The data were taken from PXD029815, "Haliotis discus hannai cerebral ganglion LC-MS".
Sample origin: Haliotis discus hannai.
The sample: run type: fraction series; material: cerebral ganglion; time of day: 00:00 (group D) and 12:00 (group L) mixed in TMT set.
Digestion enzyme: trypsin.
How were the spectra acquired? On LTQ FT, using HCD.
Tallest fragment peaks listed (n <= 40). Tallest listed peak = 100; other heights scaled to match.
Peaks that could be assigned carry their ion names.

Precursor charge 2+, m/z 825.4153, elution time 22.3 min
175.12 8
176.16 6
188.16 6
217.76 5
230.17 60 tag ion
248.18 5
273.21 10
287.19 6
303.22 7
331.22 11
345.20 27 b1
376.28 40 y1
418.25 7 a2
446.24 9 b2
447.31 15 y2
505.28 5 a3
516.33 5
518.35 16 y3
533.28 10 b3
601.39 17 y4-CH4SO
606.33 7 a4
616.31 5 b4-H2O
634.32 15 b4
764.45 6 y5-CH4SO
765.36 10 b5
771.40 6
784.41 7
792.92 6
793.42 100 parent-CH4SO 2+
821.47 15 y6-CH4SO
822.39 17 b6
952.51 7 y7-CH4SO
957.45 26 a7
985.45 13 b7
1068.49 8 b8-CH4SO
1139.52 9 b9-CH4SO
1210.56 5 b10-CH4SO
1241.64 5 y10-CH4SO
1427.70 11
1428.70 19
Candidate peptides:
#1 (+229.16)-DTSTMGYM(+15.99)AAK(+229.16) (almost certain)
Modified residues: a TMT 6/10/11-plex tag on the N-terminus, oxidation on M8 and a TMT 6/10/11-plex tag on K11
Formula: C64[13C]8H118N14[15N]2O23S2
Calculated mass: 1648.8206 Da
Mass error: -2.8 ppm
Intensity explained: 79%
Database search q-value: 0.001
From protein: Heat shock protein 90 (D0V3X9)
Position in protein: 616-626
Residues whose order the peaks leave open: none